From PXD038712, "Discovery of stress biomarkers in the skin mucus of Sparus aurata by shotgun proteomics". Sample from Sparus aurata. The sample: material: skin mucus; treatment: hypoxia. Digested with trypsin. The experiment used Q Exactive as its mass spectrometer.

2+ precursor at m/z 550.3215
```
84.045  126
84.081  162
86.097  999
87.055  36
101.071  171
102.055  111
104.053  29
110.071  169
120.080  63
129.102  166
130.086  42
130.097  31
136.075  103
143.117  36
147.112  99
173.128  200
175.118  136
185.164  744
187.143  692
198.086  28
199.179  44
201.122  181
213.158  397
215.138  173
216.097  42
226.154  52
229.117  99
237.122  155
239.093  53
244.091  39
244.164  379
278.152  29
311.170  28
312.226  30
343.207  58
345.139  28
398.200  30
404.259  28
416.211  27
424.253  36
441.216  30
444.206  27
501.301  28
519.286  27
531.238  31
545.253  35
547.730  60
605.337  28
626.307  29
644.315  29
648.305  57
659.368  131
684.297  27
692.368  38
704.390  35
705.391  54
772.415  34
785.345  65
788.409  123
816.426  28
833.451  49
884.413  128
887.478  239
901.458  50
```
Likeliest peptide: VIVESASGIPK, probability 0.99
PTMs: none | Chemical formula: C49H86N12O16 | Bond coverage: 6 of 10 | From protein: Myoferlin (MYOF, A0A671Y8U1) | Protein positions: 4-14 | Protein's organism: Sparus aurata
Ions assigned: y1 147.112; y2 244.164; y5 501.301; y7 659.368; y8 788.409; y9 887.478; b2 213.158; b3 312.226; y1-H2O 129.102; y1-NH3 130.086; y2-H2O 226.154; a2 185.164; internal-ASG-H2O 198.086; internal-VE-CO 201.122; internal-ASG 216.097; internal-VE 229.117; imm. E-H2O 84.045; imm. K-NH3 84.081; imm. L/I 86.097; imm. E 102.055